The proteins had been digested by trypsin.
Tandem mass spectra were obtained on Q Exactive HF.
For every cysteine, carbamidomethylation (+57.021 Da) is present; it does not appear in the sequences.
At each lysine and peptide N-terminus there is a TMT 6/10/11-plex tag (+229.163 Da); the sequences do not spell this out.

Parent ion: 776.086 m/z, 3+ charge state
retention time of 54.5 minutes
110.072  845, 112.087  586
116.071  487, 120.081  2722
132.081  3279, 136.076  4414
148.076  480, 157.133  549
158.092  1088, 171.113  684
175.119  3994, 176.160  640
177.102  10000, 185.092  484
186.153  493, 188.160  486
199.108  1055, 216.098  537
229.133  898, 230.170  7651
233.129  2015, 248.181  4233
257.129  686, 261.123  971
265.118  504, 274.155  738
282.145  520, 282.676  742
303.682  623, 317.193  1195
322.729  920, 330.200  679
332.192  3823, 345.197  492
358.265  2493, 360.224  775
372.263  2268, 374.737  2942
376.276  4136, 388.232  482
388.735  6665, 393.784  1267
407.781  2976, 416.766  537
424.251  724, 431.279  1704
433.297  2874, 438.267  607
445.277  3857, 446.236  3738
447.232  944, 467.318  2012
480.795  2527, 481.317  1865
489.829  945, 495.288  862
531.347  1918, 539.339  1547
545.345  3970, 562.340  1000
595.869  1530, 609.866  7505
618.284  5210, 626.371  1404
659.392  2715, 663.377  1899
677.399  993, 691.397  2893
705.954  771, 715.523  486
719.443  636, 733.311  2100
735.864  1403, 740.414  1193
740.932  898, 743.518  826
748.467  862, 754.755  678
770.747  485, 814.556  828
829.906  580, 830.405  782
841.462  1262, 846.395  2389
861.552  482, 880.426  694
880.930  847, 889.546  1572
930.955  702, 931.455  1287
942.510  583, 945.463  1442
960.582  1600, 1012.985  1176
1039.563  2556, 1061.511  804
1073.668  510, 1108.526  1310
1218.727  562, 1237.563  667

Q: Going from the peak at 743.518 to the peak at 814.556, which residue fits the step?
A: The residue mass of alanine (A) is 71.037, which matches the gap of 71.038.

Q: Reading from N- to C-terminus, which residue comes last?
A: The residue is arginine (R).

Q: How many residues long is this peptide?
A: Number of residues: 17.

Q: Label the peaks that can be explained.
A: y1 +R (175.119) | y3 +AA (317.193) | y4 +E (446.236) | y6 +GD (618.284) | y7 +D (733.311) | y8 +I (846.395) | y9 +V (945.463) | y10 +Y (1108.526) | y11 +E (1237.563) | b2^2 +KG (322.729) | b3 +V (743.518) | b3^2 (372.263) | b4 +A (814.556) | b4^2 (407.781) | b5^2 +F (481.317) | b6^2 +Q (545.345) | b7 +E (1218.727) | b7^2 (609.866) | b8^2 +Y (691.397) | b9^2 +V (740.932) | y1-NH3 (158.092) | a3 (715.523) | immonium R-NH3 (112.087) | immonium F (120.081) | immonium Y (136.076) | cleaved tag (230.170)

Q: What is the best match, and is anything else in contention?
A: KGVAFQEYVIDGDEAAR [0.99]

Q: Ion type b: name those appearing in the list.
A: b2, b3, b4, b5, b6, b7, b8 and b9.

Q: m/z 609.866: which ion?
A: It is b7^2 at m/z 609.866: the first 7 residues (KGVAFQE), charge 2+.

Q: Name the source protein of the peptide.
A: Glutaredoxin (Synpcc7942_2323, Q31KR6), residues 25 to 41.

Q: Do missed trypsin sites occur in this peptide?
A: 1 in total, after K1.